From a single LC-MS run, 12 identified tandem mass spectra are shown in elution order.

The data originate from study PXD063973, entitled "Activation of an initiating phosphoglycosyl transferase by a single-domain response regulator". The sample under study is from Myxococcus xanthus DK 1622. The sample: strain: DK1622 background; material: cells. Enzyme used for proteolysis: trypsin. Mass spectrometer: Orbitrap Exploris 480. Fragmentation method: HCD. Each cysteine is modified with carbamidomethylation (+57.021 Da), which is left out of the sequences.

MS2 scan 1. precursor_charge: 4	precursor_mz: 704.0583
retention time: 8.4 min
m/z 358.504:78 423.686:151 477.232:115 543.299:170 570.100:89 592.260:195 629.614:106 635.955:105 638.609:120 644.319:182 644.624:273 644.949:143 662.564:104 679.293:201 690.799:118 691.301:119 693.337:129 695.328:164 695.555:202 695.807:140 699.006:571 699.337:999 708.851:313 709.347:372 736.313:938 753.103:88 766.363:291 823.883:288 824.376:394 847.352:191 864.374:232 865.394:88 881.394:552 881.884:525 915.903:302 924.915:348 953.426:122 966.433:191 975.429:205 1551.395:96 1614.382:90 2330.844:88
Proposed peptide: RPPPSRPAPESDEDDDSTQGSN[Deamidated]GGSEK
Probability: 90%
Alternatives: none close
Peak assignments: 423.686 (y9-H2O²⁺) | 477.232 (y5) | 543.299 (b10²⁺) | 592.260 (y6) | 679.293 (y7) | 708.851 (b13²⁺) | 709.347 (b13²⁺ isotope) | 736.313 (y8) | 766.363 (b14²⁺) | 823.883 (b15²⁺) | 847.352 (y9-NH3) | 864.374 (y9) | 881.394 (b16²⁺) | 915.903 (b17-H2O²⁺) | 924.915 (b17²⁺) | 966.433 (b18-H2O²⁺) | 975.429 (b18²⁺)

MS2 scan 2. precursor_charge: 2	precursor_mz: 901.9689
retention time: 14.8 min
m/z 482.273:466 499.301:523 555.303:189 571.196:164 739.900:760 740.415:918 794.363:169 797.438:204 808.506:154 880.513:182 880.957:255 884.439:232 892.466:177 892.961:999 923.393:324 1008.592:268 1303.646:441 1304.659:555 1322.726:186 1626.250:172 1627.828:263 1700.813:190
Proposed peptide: AHDRGQEEAPIVPVQR as its M+1 isotope
Probability: 90%
Alternatives: none close
Peak assignments: 482.273 (y4-NH3) | 499.301 (y4) | 739.900 (y13²⁺) | 794.363 (b7) | 797.438 (y14²⁺) | 808.506 (y7) | 892.466 (prec-H2O²⁺) | 892.961 (prec-NH3²⁺) | 923.393 (b8) | 1008.592 (y9) | 1303.646 (b12) | 1304.659 (b12 isotope) | 1322.726 (y12) | 1627.828 (b15)

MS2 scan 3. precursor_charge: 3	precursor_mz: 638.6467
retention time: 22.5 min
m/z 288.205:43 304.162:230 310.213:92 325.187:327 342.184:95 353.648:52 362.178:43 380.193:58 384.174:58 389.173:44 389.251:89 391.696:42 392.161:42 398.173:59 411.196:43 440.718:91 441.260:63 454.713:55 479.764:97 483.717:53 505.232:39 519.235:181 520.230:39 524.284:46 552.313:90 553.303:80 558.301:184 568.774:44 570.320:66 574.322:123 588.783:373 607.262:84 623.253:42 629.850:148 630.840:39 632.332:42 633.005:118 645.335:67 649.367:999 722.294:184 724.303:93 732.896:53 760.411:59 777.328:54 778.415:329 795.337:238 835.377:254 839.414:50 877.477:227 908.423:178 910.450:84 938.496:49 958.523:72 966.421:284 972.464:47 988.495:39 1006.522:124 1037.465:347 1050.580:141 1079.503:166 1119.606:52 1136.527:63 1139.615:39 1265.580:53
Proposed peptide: AN[Deamidated]GNHQTALEVEPYTIR
Probability: 85%
Alternatives: ANGN[Deamidated]HQTALEVEPYTIR, probability 10%
Peak assignments, assuming the first: 288.205 (y2) | 325.187 (y5²⁺) | 353.648 (b7-H2O²⁺) | 389.173 (b8-H2O²⁺) | 389.251 (y3) | 398.173 (b8²⁺) | 454.713 (b9²⁺) | 519.235 (b10²⁺) | 552.313 (y4) | 568.774 (b11²⁺) | 623.253 (b6) | 649.367 (y5) | 724.303 (b7) | 777.328 (b8-H2O) | 778.415 (y6) | 795.337 (b8) | 877.477 (y7) | 908.423 (b9) | 1006.522 (y8) | 1037.465 (b10) | 1119.606 (y9) | 1136.527 (b11) | 1265.580 (b12)

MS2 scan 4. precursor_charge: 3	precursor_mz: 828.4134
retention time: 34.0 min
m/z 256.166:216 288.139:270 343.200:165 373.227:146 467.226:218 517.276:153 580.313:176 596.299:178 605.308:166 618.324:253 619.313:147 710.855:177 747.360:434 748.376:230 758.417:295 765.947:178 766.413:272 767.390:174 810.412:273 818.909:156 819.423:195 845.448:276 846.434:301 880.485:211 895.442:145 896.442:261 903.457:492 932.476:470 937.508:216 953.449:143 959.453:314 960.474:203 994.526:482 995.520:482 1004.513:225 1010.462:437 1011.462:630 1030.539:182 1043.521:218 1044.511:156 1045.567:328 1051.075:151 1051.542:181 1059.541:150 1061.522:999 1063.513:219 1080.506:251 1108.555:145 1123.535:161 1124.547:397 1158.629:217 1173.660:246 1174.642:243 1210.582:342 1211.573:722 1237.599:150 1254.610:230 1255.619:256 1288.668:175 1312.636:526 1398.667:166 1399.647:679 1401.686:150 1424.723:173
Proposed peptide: LAFENDYVGAINIGTGVETDINR as its M+2 isotope
Probability: 90%
Alternatives: none close
Peak assignments: 517.276 (y4) | 618.324 (y5) | 747.360 (y6) | 846.434 (y7) | 903.457 (y8) | 1004.513 (y9) | 1043.521 (y10-H2O) | 1044.511 (y10-NH3) | 1061.522 (y10) | 1080.506 (b10) | 1288.668 (y12)

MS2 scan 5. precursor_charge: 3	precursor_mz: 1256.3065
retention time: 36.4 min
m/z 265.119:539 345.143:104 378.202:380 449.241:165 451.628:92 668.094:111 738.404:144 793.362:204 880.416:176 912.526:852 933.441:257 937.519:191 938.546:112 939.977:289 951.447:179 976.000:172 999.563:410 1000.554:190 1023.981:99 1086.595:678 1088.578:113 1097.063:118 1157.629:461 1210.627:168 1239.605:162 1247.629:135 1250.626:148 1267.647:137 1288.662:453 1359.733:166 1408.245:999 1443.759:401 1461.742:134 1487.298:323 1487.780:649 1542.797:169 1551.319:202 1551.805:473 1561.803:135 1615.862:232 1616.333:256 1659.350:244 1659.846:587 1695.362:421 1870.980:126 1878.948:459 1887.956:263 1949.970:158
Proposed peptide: TYLASEQSAPALDLLDKAPGYTTAMASSPSGNVLGLR as its M+1 isotope
Probability: 99%
Alternatives: none close
Peak assignments: 265.119 (b2) | 345.143 (internal-SEQ) | 378.202 (b3) | 449.241 (b4) | 793.362 (b7) | 880.416 (b8) | 912.526 (y9) | 933.441 (b9-H2O) | 939.977 (y19²⁺) | 951.447 (b9) | 999.563 (y10) | 1086.595 (y11) | 1097.063 (y22²⁺) | 1157.629 (y12) | 1239.605 (b24²⁺) | 1267.647 (y25²⁺) | 1288.662 (y13) | 1359.733 (y27²⁺) | 1408.245 (y28²⁺) | 1443.759 (y29²⁺) | 1487.298 (y30²⁺) | 1542.797 (y31-NH3²⁺) | 1551.319 (y31²⁺) | 1561.803 (y16) | 1659.350 (y33²⁺) | 1659.846 (y33²⁺ isotope) | 1870.980 (b18-NH3) | 1878.948 (y19) | 1887.956 (b18) | 1949.970 (y20)

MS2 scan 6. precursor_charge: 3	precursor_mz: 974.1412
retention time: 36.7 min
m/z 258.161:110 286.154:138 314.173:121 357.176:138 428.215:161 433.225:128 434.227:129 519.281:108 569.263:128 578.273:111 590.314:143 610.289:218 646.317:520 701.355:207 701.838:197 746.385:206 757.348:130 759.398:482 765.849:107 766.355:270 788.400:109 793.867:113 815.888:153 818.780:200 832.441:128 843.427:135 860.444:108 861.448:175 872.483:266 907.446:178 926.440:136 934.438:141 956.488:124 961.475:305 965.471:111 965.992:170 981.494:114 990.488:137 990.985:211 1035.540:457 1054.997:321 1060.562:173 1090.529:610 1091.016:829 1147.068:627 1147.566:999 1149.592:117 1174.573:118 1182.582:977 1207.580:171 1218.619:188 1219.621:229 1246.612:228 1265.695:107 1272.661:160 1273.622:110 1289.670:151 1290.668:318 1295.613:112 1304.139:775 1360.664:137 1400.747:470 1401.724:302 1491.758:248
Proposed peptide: EALN[Deamidated]QALAEEMERDANVYLIGEEVGR
Probability: 85%
Alternatives: EALNQALAEEMERDANVYLIGEEVGR as its M+1 isotope, probability 5%
Peak assignments, assuming the first: 314.173 (b3) | 357.176 (internal-LN[Deamidated]Q) | 428.215 (internal-ALN[Deamidated]Q) | 610.289 (b6-H2O) | 646.317 (y6) | 759.398 (y7) | 860.444 (y15²⁺) | 872.483 (y8) | 907.446 (y24³⁺) | 934.438 (b17-H2O²⁺) | 990.488 (y17²⁺) | 990.985 (y17²⁺ isotope) | 1035.540 (y9) | 1054.997 (y18²⁺) | 1090.529 (y19²⁺) | 1147.068 (y20²⁺) | 1147.566 (y20²⁺ isotope) | 1182.582 (y21²⁺) | 1246.612 (y22²⁺) | 1295.613 (b23²⁺) | 1304.139 (y23²⁺) | 1360.664 (y24²⁺)

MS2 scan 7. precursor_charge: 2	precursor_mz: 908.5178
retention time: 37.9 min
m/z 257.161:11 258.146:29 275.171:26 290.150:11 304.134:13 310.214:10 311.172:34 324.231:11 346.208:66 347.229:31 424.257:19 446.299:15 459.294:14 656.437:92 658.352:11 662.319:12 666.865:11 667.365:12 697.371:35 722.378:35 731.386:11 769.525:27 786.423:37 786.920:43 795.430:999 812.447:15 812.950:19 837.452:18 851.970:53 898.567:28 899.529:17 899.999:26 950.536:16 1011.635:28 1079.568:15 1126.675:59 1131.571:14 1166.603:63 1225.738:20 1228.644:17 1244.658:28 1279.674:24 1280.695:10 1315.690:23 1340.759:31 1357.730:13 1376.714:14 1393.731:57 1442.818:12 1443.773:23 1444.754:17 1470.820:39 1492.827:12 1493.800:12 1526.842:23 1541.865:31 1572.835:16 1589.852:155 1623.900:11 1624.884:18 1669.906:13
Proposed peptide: IIPVNLSELGGELIAQK, carrying a sodium ion in place of a proton (+21.982 Da) at an undetermined site
Probability: 90%
Alternatives: none close
Peak assignments: 257.161 (y2-H2O) | 258.146 (y2-NH3) | 275.171 (y2) | 310.214 (internal-IPV) | 311.172 (internal-PVN) | 324.231 (b3) | 346.208 (y3) | 424.257 (internal-IPVN) | 459.294 (y4) | 697.371 (y13²⁺) | 786.423 (y15-H2O²⁺) | 786.920 (y15-NH3²⁺) | 795.430 (y15²⁺) | 837.452 (y8) | 851.970 (y16²⁺) | 899.999 (prec-NH3²⁺) | 950.536 (y9) | 1079.568 (y10) | 1166.603 (y11) | 1244.658 (b12) | 1279.674 (y12) | 1357.730 (b13) | 1376.714 (y13-NH3) | 1393.731 (y13) | 1442.818 (a14) | 1470.820 (b14) | 1492.827 (y14) | 1541.865 (b15) | 1572.835 (y15-NH3) | 1589.852 (y15) | 1669.906 (b16)

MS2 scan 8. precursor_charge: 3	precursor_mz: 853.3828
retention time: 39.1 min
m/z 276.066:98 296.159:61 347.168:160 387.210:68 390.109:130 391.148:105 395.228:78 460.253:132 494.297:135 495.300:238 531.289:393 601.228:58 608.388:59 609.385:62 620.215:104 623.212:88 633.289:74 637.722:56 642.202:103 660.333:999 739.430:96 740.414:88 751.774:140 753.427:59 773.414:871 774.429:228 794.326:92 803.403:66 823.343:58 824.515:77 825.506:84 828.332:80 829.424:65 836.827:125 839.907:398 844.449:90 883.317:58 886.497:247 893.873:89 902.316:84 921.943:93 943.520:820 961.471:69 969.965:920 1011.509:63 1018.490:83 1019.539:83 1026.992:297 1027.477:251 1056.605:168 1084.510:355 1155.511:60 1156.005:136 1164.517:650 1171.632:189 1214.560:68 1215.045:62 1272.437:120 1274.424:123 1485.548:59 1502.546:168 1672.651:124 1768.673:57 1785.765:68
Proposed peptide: MVCDNPYPCDLDLGLIEAIGDR + a sodium ion in place of a proton (+21.982 Da) (site open)
Probability: 90%
Alternatives: none close
Peak assignments: 276.066 (internal-CD) | 347.168 (y3) | 387.210 (y7²⁺) | 390.109 (internal-CDN) | 391.148 (b3) | 460.253 (y4) | 531.289 (y5) | 620.215 (b5) | 623.212 (internal-PCD[Cation:Na]LD) | 660.333 (y6) | 773.414 (y7) | 839.907 (y15²⁺) | 886.497 (y8) | 943.520 (y9) | 969.965 (y17²⁺) | 1026.992 (y18²⁺) | 1056.605 (y10) | 1084.510 (y19²⁺) | 1155.511 (y20-H2O²⁺) | 1156.005 (y20-NH3²⁺) | 1164.517 (y20²⁺) | 1171.632 (y11) | 1274.424 (b10) | 1502.546 (b12) | 1672.651 (b14)

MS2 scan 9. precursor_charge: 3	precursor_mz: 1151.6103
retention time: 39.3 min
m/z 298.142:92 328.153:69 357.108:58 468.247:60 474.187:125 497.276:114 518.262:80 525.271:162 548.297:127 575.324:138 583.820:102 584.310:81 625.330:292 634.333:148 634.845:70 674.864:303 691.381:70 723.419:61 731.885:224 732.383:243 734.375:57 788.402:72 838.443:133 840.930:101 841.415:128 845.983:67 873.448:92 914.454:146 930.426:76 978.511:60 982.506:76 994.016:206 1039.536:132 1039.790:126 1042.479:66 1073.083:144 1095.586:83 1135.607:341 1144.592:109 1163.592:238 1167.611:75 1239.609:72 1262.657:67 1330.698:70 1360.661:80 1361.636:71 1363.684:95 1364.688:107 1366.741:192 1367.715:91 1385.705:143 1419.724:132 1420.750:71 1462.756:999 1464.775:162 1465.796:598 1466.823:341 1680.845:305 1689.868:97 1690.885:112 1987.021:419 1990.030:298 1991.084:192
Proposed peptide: TRDPQLAEALATVVPEAGGLPTEPTVFSLTTGGR as its M+1 isotope
Probability: 90%
Alternatives: none close
Peak assignments: 298.142 (internal-PEA) | 328.153 (internal-PTE) | 525.271 (internal-PEAGGL) | 548.297 (b10²⁺) | 583.820 (b11²⁺) | 625.330 (b12-H2O²⁺) | 634.333 (b12²⁺) | 674.864 (b13-H2O²⁺) | 691.381 (y7) | 731.885 (y14²⁺) | 732.383 (y14²⁺ isotope) | 838.443 (y8) | 873.448 (b17-NH3²⁺) | 982.506 (b9) | 994.016 (y20²⁺) | 1095.586 (b10) | 1135.607 (y11) | 1262.657 (y26-NH3²⁺) | 1366.741 (b13) | 1462.756 (y14) | 1465.796 (b14) | 1689.868 (y17) | 1690.885 (y17 isotope) | 1987.021 (y20) | 1990.030 (b20)

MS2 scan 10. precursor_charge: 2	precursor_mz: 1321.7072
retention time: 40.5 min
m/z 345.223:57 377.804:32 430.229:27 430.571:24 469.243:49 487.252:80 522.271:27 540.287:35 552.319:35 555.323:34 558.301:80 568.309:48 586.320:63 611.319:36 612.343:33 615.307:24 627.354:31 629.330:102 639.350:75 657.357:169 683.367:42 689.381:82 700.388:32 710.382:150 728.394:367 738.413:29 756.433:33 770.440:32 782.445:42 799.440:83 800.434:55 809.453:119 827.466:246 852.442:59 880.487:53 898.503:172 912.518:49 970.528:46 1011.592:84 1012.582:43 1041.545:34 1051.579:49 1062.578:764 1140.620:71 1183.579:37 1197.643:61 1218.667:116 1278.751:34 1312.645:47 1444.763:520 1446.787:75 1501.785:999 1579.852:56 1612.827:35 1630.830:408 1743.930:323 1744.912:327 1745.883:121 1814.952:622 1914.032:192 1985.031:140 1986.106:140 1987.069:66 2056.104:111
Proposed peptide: VAGASSLAAVALEGPEGVPLYCLAVAR as its M+1 isotope
Probability: 99%
Alternatives: none close
Peak assignments: 345.223 (y3) | 568.309 (b7-H2O) | 586.320 (b7) | 639.350 (b8-H2O) | 657.357 (b8) | 689.381 (y6) | 710.382 (b9-H2O) | 728.394 (b9) | 809.453 (b10-H2O) | 827.466 (b10) | 852.442 (y7) | 880.487 (b11-H2O) | 898.503 (b11) | 1011.592 (b12) | 1062.578 (y9) | 1140.620 (b13) | 1197.643 (b14) | 1218.667 (y11) | 1444.763 (y13) | 1501.785 (y14) | 1579.852 (b18) | 1612.827 (y15-H2O) | 1630.830 (y15) | 1743.930 (y16) | 1814.952 (y17) | 1914.032 (y18) | 1985.031 (y19) | 2056.104 (y20)

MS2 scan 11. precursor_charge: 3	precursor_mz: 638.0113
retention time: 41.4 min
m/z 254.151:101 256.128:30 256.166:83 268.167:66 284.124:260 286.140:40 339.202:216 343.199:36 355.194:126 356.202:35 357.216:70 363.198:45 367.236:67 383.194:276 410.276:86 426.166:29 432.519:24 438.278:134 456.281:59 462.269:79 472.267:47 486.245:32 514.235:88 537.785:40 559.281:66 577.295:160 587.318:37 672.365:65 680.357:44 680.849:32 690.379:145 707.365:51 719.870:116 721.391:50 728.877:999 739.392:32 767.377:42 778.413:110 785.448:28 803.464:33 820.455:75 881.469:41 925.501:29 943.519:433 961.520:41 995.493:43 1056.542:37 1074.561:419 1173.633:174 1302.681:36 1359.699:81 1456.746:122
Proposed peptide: ALATVPGEVMGT[Dehydrated]LLDVTSR
Probability: 85%
Alternatives: none close
Peak assignments: 254.151 (internal-VPG) | 256.166 (b3) | 284.124 (internal-PGE) | 286.140 (internal-GEV) | 339.202 (b4-H2O) | 357.216 (b4) | 363.198 (y3) | 367.236 (internal-GT[Dehydrated]LL) | 383.194 (internal-VPGE) | 438.278 (b5-H2O) | 456.281 (b5) | 462.269 (y4) | 472.267 (y9²⁺) | 514.235 (internal-PGEVM) | 537.785 (y10²⁺) | 559.281 (y5-H2O) | 577.295 (y5) | 587.318 (y11²⁺) | 672.365 (y6-H2O) | 680.357 (y13²⁺) | 690.379 (y6) | 719.870 (y14-H2O²⁺) | 721.391 (b8-H2O) | 728.877 (y14²⁺) | 739.392 (b8) | 778.413 (y15²⁺) | 785.448 (y7-H2O) | 803.464 (y7) | 820.455 (b9-H2O) | 925.501 (y9-H2O) | 943.519 (y9) | 1056.542 (y10-H2O) | 1074.561 (y10) | 1173.633 (y11) | 1302.681 (y12) | 1359.699 (y13) | 1456.746 (y14)

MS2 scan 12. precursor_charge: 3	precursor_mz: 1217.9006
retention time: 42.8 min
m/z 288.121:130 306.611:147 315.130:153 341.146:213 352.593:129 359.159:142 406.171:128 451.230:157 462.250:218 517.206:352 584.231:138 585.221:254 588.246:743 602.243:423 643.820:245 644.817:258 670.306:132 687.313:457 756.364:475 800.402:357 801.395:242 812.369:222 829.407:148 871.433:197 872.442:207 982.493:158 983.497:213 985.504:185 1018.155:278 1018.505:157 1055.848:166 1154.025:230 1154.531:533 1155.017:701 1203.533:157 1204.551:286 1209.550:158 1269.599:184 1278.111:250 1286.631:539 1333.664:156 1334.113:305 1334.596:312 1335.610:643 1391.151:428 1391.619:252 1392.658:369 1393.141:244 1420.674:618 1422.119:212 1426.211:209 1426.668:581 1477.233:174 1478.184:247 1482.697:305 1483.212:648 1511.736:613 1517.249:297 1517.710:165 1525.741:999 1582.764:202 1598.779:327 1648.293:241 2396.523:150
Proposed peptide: ADTAENPLGLN[Deamidated]GFEFVEFTSPQPEVMEHLFER
Probability: 90%
Alternatives: none close
Peak assignments: 288.121 (b3) | 315.130 (internal-AEN) | 341.146 (b4-H2O) | 359.159 (b4) | 451.230 (y3) | 584.231 (b6-H2O) | 585.221 (b6-NH3) | 602.243 (b6) | 643.820 (y10²⁺) | 756.364 (y12²⁺) | 812.369 (b8) | 982.493 (b10) | 1154.531 (b12) | 1269.599 (y10-NH3) | 1278.111 (y21²⁺) | 1286.631 (y10) | 1335.610 (y22²⁺) | 1420.674 (y24²⁺) | 1477.233 (y25²⁺) | 1511.736 (y12) | 1517.249 (y26-NH3²⁺) | 1525.741 (y26²⁺) | 1582.764 (y27²⁺) | 1598.779 (y13)